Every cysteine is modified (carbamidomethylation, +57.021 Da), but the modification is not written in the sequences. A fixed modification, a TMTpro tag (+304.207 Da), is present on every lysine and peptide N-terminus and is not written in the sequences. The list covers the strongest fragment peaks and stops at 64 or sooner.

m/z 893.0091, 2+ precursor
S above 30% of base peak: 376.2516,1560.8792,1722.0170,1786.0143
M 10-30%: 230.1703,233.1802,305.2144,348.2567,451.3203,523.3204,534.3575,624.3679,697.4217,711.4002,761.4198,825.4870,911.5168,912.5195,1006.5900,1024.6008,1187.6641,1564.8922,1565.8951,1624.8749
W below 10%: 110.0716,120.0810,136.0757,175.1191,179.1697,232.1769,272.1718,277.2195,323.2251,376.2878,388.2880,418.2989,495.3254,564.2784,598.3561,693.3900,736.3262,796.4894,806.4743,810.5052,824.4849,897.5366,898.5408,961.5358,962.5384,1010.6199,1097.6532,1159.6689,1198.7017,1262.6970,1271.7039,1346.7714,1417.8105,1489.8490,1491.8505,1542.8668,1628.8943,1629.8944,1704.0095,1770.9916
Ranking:
1. AFTSLSLYM[Oxidation]K (confidence 0.99)
Modifications: oxidation on M9
Chemical formula: C70[13C]14H135N13[15N]4O22S
Theoretical neutral mass: 1784.0039 Da
Error: -0.2 ppm
Share of listed intensity explained: 46%
Backbone bonds with an ion: 9 of 9
Precursor neutral mass: 1784.004 Da
Order not shown by the fragments: none
Fragment annotation: imm F = 120.0810 | imm Y = 136.0757 | tag ion = 305.2144 | a1 = 348.2567 | b1 = 376.2516 | y1 = 451.3203 | a2 = 495.3254 | b2 = 523.3204 | y2-CH4SO = 534.3575 | y2 = 598.3561 | b3 = 624.3679 | b4-H2O = 693.3900 | y3-CH4SO = 697.4217 | b4 = 711.4002 | y3 = 761.4198 | a5 = 796.4894 | b5-H2O = 806.4743 | y4-CH4SO = 810.5052 | b5 = 824.4849 | y5-CH4SO = 897.5366 | b6 = 911.5168 | y5 = 961.5358 | b7-H2O = 1006.5900 | y6-CH4SO = 1010.6199 | b7 = 1024.6008 | y7-CH4SO = 1097.6532 | a8 = 1159.6689 | b8 = 1187.6641 | y8-CH4SO = 1198.7017 | y8 = 1262.6970

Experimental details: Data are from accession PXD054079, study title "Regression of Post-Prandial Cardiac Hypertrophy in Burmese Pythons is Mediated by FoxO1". The sample under study is from Python bivittatus. Sample details: material: heart ventricle tissue; mixed: pooled feeding timepoints (TMT multiplex). The peptides result from digestion with trypsin. MS used: Q Exactive HF-X. Multiply charged fragments may be listed at their singly charged m/z, since the data were charge-deconvoluted.